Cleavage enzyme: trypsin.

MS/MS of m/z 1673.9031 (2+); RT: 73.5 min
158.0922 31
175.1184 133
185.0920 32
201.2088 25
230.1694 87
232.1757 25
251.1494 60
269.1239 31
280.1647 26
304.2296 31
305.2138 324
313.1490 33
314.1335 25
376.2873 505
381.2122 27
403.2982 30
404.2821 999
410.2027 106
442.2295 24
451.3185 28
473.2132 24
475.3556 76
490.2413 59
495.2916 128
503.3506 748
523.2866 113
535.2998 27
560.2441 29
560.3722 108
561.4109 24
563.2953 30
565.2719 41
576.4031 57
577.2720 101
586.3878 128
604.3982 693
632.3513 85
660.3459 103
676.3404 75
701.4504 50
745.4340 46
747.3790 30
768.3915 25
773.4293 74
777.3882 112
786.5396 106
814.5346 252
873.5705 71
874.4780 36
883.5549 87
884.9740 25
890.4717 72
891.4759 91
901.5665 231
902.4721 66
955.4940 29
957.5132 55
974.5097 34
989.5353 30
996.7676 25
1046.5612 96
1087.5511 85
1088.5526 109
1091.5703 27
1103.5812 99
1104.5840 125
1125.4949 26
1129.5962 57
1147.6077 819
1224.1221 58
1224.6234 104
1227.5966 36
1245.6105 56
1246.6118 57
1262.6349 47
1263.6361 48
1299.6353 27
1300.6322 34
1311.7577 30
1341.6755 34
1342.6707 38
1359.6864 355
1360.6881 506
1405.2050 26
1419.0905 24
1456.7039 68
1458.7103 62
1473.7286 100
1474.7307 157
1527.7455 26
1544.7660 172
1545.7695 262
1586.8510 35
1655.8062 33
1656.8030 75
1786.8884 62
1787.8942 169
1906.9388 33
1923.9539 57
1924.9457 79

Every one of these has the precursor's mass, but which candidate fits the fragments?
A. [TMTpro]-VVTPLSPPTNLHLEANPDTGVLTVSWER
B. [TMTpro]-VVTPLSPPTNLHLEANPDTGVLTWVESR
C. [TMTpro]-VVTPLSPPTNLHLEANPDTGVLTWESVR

Choice A ([TMTpro]-VVTPLSPPTNLHLEANPDTGVLTVSWER). Matching b and y ions: 22 for A, 20 for B and 20 for C.

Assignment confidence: near certain
Matched peaks: 158.0922 [y1-NH3+]; 175.1184 [y1+]; 185.0920 [int(SP)]; 251.1494 [int(LH)]; 305.2138 [tag ion]; 313.1490 [int(PTN)]; 314.1335 [int(PDT)]; 376.2873 [a1+]; 404.2821 [b1+]; 410.2027 [int(PPTN)]; 473.2132 [y3-NH3+]; 475.3556 [a2+]; 490.2413 [y3+]; 503.3506 [b2+]; 523.2866 [int(PPTNL)]; 560.2441 [y4-NH3+]; 563.2953 [int(PTNLH)]; 576.4031 [a3+]; 577.2720 [y4+]; 586.3878 [b3-H2O+]; 604.3982 [b3+]; 660.3459 [int(PPTNLH)]; 676.3404 [y5+]; 701.4504 [b4+]; 777.3882 [y6+]; 786.5396 [a5+]; 814.5346 [b5+]; 873.5705 [a6+]; 883.5549 [b6-H2O+]; 890.4717 [y7+]; 901.5665 [b6+]; 989.5353 [y8+]; 1046.5612 [y9+]; 1129.5962 [y10-H2O+]; 1147.6077 [y10+]; 1245.6105 [y11-NH3+]; 1246.6118 [y11-NH3+ iso1]; 1262.6349 [y11+]; 1263.6361 [y11+ iso1]; 1341.6755 [y12-H2O+]; 1342.6707 [y12-NH3+]; 1359.6864 [y12+]; 1360.6881 [y12+ iso1]; 1456.7039 [y13-NH3+]; 1473.7286 [y13+]; 1474.7307 [y13+ iso1]; 1527.7455 [y14-NH3+]; 1544.7660 [y14+]; 1545.7695 [y14+ iso1]; 1586.8510 [b27++]; 1655.8062 [y15-H2O+]; 1786.8884 [y16+]; 1906.9388 [y17-NH3+]; 1923.9539 [y17+]; 1924.9457 [y17+ iso1]